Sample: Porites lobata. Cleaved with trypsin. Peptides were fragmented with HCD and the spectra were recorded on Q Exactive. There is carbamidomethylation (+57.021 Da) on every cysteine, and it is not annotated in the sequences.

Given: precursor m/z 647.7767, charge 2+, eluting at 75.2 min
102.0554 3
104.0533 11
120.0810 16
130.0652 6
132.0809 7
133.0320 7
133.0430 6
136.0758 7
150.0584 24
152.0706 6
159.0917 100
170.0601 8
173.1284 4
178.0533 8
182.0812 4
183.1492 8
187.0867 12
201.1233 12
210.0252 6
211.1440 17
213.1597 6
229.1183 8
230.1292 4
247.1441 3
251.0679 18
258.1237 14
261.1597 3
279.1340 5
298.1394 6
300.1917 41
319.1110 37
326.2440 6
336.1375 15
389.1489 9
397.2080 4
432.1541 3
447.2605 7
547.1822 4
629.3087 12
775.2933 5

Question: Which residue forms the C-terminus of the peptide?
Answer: M (methionine).

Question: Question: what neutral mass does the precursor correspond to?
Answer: (m/z − 1.00728) × 2 = 1293.539 Da.

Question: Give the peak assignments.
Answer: y_1 +M = 150.0584 | y_2 +W = 336.1375 | b_2 +VE = 229.1183 | b_3 +C = 389.1489 | b_7 = 775.2933 | a_2 = 201.1233 | int(CVGD) = 432.1541 | imm. E = 102.0554 | imm. M = 104.0533 | imm. C(cam) = 133.0430 | imm. W = 159.0917

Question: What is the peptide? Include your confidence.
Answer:
1. VECVGDDIAWM: confident, 99%

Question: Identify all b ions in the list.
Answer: b2, b3 and b7.

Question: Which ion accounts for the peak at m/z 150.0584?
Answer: m/z 150.0584 is y_1: the last residue (M), charge 1+.

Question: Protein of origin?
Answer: phosphoenolpyruvate carboxykinase (GTP) (PLOB_00004381, A0ABN8QBF0), residues 301 to 311.

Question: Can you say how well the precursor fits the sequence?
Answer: From the calculated m/z, 647.7758, an error of +1.5 ppm follows.